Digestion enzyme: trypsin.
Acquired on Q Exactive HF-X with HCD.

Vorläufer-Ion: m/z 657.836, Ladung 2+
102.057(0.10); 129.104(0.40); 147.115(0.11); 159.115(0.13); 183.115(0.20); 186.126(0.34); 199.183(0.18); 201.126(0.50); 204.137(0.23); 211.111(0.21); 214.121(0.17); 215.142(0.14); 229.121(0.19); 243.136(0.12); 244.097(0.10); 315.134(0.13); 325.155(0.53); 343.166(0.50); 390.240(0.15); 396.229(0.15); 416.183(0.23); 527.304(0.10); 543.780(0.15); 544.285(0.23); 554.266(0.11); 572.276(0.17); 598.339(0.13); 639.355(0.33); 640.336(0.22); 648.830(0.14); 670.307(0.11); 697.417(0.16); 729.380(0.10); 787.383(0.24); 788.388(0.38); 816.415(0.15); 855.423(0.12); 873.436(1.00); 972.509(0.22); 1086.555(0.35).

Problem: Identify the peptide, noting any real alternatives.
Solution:
1. EVNVGSMAHSVGK, 99%

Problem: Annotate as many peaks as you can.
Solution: 147.12 y1 | 204.14 y2 | 390.24 y4 | 527.30 y5 | 598.34 y6 | 729.38 y7 | 816.42 y8 | 873.44 y9 | 972.51 y10 | 1086.56 y11 | 543.78 y11^2 | 229.12 b2 | 343.17 b3 | 129.10 y1-18 | 186.13 y2-18 | 855.42 y9-18 | 211.11 b2-18 | 325.16 b3-18 | 102.06 a1 | 201.13 a2 | 648.83 p-18^2 | 214.12 int(VN)

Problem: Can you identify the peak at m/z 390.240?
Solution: The ion at m/z 390.240 is y4, corresponding to the last 4 residues (SVGK), charge 1+.

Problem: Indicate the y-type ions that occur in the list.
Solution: y1, y2, y4, y5, y6, y7, y8, y9, y10 and y11.

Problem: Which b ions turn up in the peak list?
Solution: b2 and b3.